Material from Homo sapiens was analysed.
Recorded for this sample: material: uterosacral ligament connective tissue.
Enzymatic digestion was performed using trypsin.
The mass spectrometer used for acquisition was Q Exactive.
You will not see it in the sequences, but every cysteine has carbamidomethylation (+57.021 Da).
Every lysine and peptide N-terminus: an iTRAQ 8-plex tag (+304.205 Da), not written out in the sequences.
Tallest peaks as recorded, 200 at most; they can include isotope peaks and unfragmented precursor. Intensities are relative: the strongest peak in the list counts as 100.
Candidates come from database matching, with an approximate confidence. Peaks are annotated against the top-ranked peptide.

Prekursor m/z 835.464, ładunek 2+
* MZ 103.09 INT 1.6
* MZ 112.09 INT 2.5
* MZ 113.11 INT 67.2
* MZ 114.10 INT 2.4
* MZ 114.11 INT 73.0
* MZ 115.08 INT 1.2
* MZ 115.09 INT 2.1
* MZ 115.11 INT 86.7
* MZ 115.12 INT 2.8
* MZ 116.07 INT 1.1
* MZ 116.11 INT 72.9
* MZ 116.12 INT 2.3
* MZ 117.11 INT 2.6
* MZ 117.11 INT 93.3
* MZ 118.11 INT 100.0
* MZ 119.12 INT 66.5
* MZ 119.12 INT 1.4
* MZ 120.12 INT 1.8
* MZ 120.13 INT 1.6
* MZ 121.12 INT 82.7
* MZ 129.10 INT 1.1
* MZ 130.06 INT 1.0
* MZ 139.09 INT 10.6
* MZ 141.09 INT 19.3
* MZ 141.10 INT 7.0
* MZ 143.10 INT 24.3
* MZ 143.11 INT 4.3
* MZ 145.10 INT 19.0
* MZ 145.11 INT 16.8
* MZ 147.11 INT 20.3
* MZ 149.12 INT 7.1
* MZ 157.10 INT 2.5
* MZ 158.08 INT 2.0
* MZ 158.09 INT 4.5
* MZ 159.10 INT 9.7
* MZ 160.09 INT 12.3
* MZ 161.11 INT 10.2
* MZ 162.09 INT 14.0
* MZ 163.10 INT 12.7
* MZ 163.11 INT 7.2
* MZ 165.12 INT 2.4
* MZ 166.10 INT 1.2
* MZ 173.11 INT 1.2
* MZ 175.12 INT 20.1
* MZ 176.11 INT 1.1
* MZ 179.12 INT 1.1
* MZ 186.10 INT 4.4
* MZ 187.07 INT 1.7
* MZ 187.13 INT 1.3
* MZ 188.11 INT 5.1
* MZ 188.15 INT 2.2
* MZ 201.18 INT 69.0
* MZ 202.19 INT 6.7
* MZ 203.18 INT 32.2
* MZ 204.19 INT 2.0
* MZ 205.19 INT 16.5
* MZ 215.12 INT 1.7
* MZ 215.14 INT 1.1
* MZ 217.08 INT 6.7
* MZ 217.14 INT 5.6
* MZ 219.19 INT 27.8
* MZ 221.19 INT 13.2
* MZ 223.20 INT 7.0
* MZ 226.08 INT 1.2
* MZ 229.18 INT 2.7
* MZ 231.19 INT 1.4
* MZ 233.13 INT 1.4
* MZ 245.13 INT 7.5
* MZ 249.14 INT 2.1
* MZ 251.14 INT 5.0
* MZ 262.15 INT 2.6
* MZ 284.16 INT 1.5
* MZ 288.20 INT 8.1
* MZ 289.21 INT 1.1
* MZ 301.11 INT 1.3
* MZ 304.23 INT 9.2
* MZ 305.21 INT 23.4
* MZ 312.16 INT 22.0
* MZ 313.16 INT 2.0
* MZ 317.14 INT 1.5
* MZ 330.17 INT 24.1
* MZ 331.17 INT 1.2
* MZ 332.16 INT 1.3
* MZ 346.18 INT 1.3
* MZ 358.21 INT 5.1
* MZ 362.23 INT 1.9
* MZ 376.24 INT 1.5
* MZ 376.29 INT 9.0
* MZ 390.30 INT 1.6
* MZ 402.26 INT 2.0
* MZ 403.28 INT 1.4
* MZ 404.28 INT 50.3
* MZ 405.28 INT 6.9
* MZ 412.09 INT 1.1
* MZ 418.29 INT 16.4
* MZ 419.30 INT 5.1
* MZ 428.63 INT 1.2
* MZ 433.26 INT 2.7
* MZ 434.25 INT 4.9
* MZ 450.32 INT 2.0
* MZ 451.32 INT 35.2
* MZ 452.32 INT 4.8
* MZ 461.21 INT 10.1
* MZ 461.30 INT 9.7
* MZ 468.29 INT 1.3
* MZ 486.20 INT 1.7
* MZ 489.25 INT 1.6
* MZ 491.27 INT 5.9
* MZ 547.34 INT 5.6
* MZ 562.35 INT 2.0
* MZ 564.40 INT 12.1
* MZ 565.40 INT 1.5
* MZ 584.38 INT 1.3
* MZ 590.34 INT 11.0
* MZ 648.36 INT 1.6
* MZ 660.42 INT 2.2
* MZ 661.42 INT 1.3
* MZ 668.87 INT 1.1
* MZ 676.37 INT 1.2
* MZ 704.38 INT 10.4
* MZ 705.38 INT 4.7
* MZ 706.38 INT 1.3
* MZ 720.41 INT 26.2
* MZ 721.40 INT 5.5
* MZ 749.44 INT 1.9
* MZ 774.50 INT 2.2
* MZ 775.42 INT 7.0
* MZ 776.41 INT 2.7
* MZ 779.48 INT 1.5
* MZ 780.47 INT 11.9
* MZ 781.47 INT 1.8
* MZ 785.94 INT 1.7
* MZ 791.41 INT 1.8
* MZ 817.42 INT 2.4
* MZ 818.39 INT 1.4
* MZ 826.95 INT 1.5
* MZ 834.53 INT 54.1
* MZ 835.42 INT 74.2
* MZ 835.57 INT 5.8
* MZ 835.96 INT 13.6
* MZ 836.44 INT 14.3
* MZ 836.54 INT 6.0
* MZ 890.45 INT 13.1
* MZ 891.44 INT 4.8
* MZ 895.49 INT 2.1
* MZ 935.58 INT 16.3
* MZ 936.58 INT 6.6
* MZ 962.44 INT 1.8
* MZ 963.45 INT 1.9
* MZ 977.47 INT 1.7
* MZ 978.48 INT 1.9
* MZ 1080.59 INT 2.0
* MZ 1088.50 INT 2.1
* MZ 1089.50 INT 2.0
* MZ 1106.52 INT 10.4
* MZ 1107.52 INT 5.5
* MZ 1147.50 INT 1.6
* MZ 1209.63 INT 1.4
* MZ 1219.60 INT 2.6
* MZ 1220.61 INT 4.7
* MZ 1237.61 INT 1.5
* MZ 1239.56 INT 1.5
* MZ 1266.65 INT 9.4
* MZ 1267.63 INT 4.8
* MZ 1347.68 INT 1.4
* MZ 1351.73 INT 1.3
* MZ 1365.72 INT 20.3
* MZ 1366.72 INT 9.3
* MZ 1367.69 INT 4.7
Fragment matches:
mz,ion
451.32,y1 +K
564.40,y2 +I
780.47,y4 +SQ(deam)
895.49,y5 +D
1080.59,y7 +NA
1209.63,y8 +E
1266.65,y9 +G
404.28,b1 +V
461.30,b2 +G
590.34,b3 +E
704.38,b4 +N
775.42,b5 +A
890.45,b6 +D
977.47,b7 +S
1106.52,b8 +Q(deam)
1219.60,b9 +I
1088.50,b8-H2O
376.29,a1
562.35,a3
826.95,p-NH3^2
301.11,int(GEN)
312.16,int(SQ(deam)I-H2O)
330.17,int(SQ(deam)I)
305.21,cleaved tag
113.11,tag reporter
114.10,tag reporter
114.11,tag reporter
115.11,tag reporter
115.12,tag reporter
116.11,tag reporter
116.12,tag reporter
117.11,tag reporter
117.11,tag reporter
118.11,tag reporter
119.12,tag reporter
120.12,tag reporter
121.12,tag reporter
313.16,int(SQ(deam)I-H2O)+i
331.17,int(SQ(deam)I)+i
405.28,b1+i
452.32,y1+i
781.47,y4+i
891.44,b6+i
978.48,b7+i
1089.50,b8-H2O+i
1107.52,b8+i
Rank 1: VGENADSQ(deam)IK
Confidence: 99%
Modified residues: deamidation on Q8
Calculated monoisotopic mass: 1668.9144 Da
Intensity explained: 52%
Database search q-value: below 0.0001
Organism: Homo sapiens
Order not fixed by the main ion series: none